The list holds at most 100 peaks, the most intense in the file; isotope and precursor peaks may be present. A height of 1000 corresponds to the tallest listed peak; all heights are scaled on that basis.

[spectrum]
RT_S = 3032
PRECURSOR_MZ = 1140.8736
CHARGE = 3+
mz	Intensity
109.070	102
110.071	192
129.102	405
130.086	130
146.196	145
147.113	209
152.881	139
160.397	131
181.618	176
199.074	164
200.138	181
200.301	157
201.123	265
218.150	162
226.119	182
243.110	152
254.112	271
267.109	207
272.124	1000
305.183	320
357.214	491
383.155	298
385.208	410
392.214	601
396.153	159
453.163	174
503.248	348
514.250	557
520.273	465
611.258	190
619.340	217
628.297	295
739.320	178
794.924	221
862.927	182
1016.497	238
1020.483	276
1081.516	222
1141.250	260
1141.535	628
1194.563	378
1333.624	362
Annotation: y1 +K at 147.113, y2 +A at 218.150, y3 +S at 305.183, y4 +S at 392.214, y5 +Q at 520.273, y6 +V at 619.340, y12 at 1194.563, b2 +[Formyl]-KD at 272.124, b3 +I at 385.208, b4 +E at 514.250, b5 +N at 628.297, y1-NH3 at 130.086, y2-H2O at 200.138, y2-NH3 at 201.123, y5-NH3 at 503.248, b2-H2O at 254.112, b6-NH3 at 739.320, a1 at 129.102, a3 at 357.214, NQ internal at 243.110, EH internal at 267.109, EHE internal at 396.153, imm H at 110.071
Putative peptide: [Formyl]-KDIENQYETQITQIEHEVSSSGQEVQSSAK
Est. probability: 30%
Close rivals: K[Formyl]DIENQYETQITQIEHEVSSSGQEVQSSAK (10%)
The site of the modification is ambiguous.
Observed mass: 3419.599 Da

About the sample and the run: The sample comes from Mus musculus. The protein sample was treated with trypsin for digestion. The peptide ions were fragmented by HCD; the mass spectrometer was Orbitrap Eclipse.